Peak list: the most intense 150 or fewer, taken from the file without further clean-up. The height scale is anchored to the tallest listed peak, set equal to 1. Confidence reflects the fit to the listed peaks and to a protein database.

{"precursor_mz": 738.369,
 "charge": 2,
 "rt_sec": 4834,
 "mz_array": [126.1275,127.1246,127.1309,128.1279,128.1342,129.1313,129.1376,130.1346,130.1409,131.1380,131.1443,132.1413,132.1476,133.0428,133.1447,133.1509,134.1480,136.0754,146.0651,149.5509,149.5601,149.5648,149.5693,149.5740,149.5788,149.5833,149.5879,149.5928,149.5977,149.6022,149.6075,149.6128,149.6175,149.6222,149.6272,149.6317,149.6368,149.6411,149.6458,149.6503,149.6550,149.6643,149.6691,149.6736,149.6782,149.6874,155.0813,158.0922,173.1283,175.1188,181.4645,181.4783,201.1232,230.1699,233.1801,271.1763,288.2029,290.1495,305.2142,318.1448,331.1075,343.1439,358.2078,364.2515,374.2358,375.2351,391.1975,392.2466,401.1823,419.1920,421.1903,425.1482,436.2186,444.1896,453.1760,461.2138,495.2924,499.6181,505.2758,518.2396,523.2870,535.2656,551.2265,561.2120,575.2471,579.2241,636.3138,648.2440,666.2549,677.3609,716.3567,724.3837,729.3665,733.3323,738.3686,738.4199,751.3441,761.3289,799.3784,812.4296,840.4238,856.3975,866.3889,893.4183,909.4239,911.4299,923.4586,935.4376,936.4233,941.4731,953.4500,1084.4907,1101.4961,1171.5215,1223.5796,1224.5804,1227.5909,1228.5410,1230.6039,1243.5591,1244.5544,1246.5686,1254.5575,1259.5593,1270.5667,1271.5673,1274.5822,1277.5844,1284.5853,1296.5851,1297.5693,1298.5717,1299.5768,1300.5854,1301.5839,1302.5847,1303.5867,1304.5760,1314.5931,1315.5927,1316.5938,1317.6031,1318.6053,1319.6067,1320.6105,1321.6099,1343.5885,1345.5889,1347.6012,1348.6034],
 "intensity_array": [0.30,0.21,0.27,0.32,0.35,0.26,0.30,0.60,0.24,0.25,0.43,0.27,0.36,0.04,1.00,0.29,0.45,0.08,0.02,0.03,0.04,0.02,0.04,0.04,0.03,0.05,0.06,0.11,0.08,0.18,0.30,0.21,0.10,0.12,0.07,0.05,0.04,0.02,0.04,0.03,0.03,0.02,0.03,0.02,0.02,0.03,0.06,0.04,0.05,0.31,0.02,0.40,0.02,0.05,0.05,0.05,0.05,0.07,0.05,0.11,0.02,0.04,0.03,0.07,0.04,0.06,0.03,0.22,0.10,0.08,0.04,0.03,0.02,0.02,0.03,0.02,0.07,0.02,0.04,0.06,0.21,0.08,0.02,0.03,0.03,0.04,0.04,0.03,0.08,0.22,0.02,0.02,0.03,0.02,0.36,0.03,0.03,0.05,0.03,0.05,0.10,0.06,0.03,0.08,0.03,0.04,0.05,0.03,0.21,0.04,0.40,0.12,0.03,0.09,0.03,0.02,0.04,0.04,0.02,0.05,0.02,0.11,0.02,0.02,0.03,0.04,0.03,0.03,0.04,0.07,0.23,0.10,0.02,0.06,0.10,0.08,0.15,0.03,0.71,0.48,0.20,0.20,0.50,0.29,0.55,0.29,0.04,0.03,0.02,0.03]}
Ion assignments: 126.13: tag reporter; 127.12: tag reporter; 127.13: tag reporter; 128.13: tag reporter; 128.13: tag reporter; 129.13: tag reporter; 129.14: tag reporter; 130.13: tag reporter; 130.14: tag reporter; 131.14: tag reporter; 131.14: tag reporter; 132.14: tag reporter; 132.15: tag reporter; 133.04: imm(C(cam)); 133.14: tag reporter; 133.15: tag reporter; 134.15: tag reporter; 136.08: imm(Y); 158.09: y1-NH3; 175.12: y1; 271.18: y2-NH3; 288.20: y2; 305.21: tag ion; 318.14: PGY internal; 358.21: y3-NH3; 364.25: a1; 375.24: y3; 392.25: b1; 419.19: PGYT internal; 425.15: YTC[+57.0215] internal; 495.29: a2; 505.28: b2-H2O; 518.24: y4-NH3; 523.29: b2; 535.27: y4; 579.22: PGYTC[+57.0215] internal; 636.31: y5; 666.25: PGYTC[+57.0215]S internal; 677.36: b4; 729.37: p-H2O++; 738.37: p++; 799.38: y6; 812.43: a5; 840.42: b5; 856.40: y7; 923.46: b6-H2O; 935.44: y8-H2O; 936.42: y8-NH3; 941.47: b6; 953.45: y8; 1084.49: y9; 1101.50: b7
Possible peptides:
* [+304.2071]-SMPGYTC[+57.0215]SIR (very high)
Elemental formula: C56[13C]7H103N15[15N]2O19S2 | Theoretical neutral mass: 1474.7233 Da | Bond coverage: 9 of 9 | Peptide ends: one end was not made by the enzyme | Stretches of unproven order: none

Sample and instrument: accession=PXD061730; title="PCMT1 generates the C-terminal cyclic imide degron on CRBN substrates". The study covers Homo sapiens and Mus musculus. Sample details: run type: fraction series; material: hippocampus; tmt channels: wild type and Crbn knockout mice (4 each); fraction: 14. Enzyme used for proteolysis: trypsin. Acquired on Orbitrap Eclipse with HCD.